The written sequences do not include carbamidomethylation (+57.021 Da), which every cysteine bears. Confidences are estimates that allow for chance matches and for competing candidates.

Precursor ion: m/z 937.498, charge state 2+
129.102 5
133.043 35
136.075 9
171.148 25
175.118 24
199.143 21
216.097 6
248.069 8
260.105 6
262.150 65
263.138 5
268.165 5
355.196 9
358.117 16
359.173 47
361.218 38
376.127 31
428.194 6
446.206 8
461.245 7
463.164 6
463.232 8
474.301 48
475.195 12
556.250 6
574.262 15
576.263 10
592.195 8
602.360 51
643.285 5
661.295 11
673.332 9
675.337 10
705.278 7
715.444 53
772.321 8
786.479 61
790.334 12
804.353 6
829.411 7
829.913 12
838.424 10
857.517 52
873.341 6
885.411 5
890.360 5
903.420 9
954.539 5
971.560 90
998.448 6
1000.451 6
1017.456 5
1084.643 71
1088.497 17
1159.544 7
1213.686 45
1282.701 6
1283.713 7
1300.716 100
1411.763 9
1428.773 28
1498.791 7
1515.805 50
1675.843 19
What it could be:
#1 VVCSQSELNAALQLVSR: 0.90
Modified residues: only the fixed ones | Formula: C78H136N24O27S | Calculated mass: 1872.9727 Da | Share of listed intensity explained: 89% | Bonds covered: 15 of 16 | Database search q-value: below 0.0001 | Residues the ladder does not order: none
What each peak is:
129.102 5 unknown
133.043 35 C(cam) immonium
136.075 9 unknown
171.148 25 a2
175.118 24 y1
199.143 21 b2
216.097 6 internal SQ
248.069 8 internal CS
260.105 6 internal VC
262.150 65 y2
263.138 5 unknown
268.165 5 unknown
355.196 9 unknown
358.117 16 internal CSQ-H2O
359.173 47 b3
361.218 38 y3
376.127 31 internal CSQ
428.194 6 b4-H2O
446.206 8 b4
461.245 7 unknown
463.164 6 unknown
463.232 8 unknown
474.301 48 y4
475.195 12 internal VCSQ
556.250 6 b5-H2O
574.262 15 b5
576.263 10 unknown
592.195 8 unknown
602.360 51 y5
643.285 5 b6-H2O
661.295 11 b6
673.332 9 unknown
675.337 10 unknown
705.278 7 unknown
715.444 53 y6
772.321 8 b7-H2O
786.479 61 y7
790.334 12 b7
804.353 6 unknown
829.411 7 y15-H2O^2
829.913 12 y15-NH3^2
838.424 10 y15^2
857.517 52 y8
873.341 6 unknown
885.411 5 b8-H2O
890.360 5 unknown
903.420 9 b8
954.539 5 y9-NH3
971.560 90 y9
998.448 6 unknown
1000.451 6 unknown
1017.456 5 b9
1084.643 71 y10
1088.497 17 b10
1159.544 7 b11
1213.686 45 y11
1282.701 6 y12-H2O
1283.713 7 y12-H2O M+1
1300.716 100 y12
1411.763 9 unknown
1428.773 28 y13
1498.791 7 y14-NH3
1515.805 50 y14
1675.843 19 y15

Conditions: Experimental condition: organism: Synechococcus; treatment: cyanophage infection. Digest: trypsin. Which instrument and fragmentation? Q Exactive and HCD.